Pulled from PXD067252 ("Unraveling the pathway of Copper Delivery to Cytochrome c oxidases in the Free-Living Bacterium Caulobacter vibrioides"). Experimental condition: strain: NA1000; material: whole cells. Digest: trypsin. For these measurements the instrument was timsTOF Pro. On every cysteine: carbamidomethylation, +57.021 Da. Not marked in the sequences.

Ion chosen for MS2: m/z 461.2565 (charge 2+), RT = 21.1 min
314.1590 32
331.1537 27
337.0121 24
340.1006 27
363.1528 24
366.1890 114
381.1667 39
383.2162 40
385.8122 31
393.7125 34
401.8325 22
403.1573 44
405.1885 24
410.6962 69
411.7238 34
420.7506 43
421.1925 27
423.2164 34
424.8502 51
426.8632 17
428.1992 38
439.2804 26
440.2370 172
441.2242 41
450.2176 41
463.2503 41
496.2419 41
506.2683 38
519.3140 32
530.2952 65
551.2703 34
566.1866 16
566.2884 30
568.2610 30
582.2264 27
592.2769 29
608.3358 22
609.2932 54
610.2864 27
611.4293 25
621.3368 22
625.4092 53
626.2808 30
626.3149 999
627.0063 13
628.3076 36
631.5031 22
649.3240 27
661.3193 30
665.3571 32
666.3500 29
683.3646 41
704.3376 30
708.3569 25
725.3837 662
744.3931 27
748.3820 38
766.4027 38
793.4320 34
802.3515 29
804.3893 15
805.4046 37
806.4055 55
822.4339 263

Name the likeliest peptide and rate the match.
{"VPVWGHAR": "confident, 99%"}

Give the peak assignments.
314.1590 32 unassigned
331.1537 27 unassigned
337.0121 24 unassigned
340.1006 27 unassigned
363.1528 24 unassigned
366.1890 114 y3-NH3
381.1667 39 int WGH
383.2162 40 y3
385.8122 31 unassigned
393.7125 34 unassigned
401.8325 22 unassigned
403.1573 44 unassigned
405.1885 24 unassigned
410.6962 69 unassigned
411.7238 34 y7^2
420.7506 43 unassigned
421.1925 27 unassigned
423.2164 34 y4-NH3
424.8502 51 unassigned
426.8632 17 unassigned
428.1992 38 unassigned
439.2804 26 unassigned
440.2370 172 y4
441.2242 41 unassigned
450.2176 41 unassigned
463.2503 41 unassigned
496.2419 41 unassigned
506.2683 38 unassigned
519.3140 32 unassigned
530.2952 65 unassigned
551.2703 34 unassigned
566.1866 16 unassigned
566.2884 30 unassigned
568.2610 30 unassigned
582.2264 27 unassigned
592.2769 29 unassigned
608.3358 22 unassigned
609.2932 54 y5-NH3
610.2864 27 unassigned
611.4293 25 unassigned
621.3368 22 unassigned
625.4092 53 unassigned
626.2808 30 unassigned
626.3149 999 y5
627.0063 13 unassigned
628.3076 36 unassigned
631.5031 22 unassigned
649.3240 27 unassigned
661.3193 30 unassigned
665.3571 32 unassigned
666.3500 29 unassigned
683.3646 41 unassigned
704.3376 30 unassigned
708.3569 25 y6-NH3
725.3837 662 y6
744.3931 27 unassigned
748.3820 38 unassigned
766.4027 38 unassigned
793.4320 34 unassigned
802.3515 29 unassigned
804.3893 15 unassigned
805.4046 37 y7-NH3
806.4055 55 unassigned
822.4339 263 y7

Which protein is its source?
DUF2855 domain-containing protein (CCNA_03186, A0A0H3CCH5), residues 88 to 95.